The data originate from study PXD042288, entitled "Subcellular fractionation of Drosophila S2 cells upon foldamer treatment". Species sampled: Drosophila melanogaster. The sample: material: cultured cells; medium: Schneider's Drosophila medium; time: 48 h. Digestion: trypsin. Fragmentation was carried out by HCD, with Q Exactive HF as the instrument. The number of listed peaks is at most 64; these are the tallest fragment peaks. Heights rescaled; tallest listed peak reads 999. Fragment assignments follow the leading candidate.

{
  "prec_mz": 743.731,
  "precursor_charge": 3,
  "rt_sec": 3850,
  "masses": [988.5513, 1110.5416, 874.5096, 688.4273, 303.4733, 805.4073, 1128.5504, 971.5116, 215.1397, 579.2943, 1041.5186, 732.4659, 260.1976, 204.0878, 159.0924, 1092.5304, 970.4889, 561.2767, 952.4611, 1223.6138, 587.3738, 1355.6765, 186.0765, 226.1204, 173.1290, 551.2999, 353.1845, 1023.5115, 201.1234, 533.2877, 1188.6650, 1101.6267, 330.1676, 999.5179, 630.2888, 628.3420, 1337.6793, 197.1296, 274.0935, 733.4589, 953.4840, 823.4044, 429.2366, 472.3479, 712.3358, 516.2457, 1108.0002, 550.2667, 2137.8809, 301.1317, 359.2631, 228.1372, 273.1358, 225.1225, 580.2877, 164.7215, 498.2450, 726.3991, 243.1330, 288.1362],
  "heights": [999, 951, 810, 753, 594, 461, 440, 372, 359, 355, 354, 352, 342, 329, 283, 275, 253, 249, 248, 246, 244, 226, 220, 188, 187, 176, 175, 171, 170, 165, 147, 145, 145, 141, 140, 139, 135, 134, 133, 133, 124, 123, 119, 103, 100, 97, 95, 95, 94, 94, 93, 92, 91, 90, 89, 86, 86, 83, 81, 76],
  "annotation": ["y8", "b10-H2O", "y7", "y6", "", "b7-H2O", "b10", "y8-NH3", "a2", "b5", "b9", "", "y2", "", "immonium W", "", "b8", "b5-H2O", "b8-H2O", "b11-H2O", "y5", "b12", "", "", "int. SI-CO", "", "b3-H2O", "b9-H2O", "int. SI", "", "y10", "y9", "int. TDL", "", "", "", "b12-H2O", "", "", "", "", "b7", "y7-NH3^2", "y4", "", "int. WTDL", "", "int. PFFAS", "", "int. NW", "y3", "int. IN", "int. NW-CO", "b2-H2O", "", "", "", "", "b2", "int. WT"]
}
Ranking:
1. EIQAHPFFASINWTDLVLK	0.99
Calculated monoisotopic mass: 2228.1630 Da; Matched intensity: 73%; Bonds covered: 13 of 18; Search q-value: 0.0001; Residues whose order the peaks leave open: E1-I2, Q3-H5, P6-F7, L18-K19